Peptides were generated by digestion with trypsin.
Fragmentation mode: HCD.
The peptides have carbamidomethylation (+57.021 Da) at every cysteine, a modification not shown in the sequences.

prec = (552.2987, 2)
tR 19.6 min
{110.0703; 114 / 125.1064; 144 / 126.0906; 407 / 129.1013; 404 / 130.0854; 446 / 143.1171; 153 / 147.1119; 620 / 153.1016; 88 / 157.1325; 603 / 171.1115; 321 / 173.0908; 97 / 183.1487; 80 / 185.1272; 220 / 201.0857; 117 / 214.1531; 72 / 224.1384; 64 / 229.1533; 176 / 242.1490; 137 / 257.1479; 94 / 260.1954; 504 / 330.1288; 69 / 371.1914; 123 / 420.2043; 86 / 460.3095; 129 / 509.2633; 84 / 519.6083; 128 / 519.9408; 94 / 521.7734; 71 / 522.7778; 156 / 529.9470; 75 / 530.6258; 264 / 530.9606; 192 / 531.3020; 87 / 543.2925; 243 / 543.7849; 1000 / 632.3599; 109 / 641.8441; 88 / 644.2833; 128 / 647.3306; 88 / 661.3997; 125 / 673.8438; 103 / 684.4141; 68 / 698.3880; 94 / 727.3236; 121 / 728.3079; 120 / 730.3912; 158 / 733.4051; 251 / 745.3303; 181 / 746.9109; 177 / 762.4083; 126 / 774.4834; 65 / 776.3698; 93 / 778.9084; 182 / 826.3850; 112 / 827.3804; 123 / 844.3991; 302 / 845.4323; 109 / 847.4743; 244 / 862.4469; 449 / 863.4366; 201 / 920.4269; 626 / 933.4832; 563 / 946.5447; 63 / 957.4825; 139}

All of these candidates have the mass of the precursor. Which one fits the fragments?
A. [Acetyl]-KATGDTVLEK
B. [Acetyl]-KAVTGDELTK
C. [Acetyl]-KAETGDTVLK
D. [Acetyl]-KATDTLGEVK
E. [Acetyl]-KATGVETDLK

C
Count of matched b and y ions: 6 for A, 6 for B, 14 for C, 6 for D and 8 for E.

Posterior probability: 99%
What each peak is:
543.78: parent-NH3²⁺
147.11: y1
933.48: y9
260.20: y2
862.45: y8
130.09: y1-NH3
129.10: y1-H2O
171.11: b1
844.40: b8
733.41: y7
543.29: parent-H2O²⁺
745.33: b7
143.12: a1
957.48: b9
242.15: b2
460.31: y4
644.28: b6
827.38: b8-NH3
371.19: b3
727.32: b7-H2O
728.31: b7-NH3
201.09: AE internal
826.39: b8-H2O
632.36: y6
173.09: AE-CO internal
214.15: a2
224.14: b2-H2O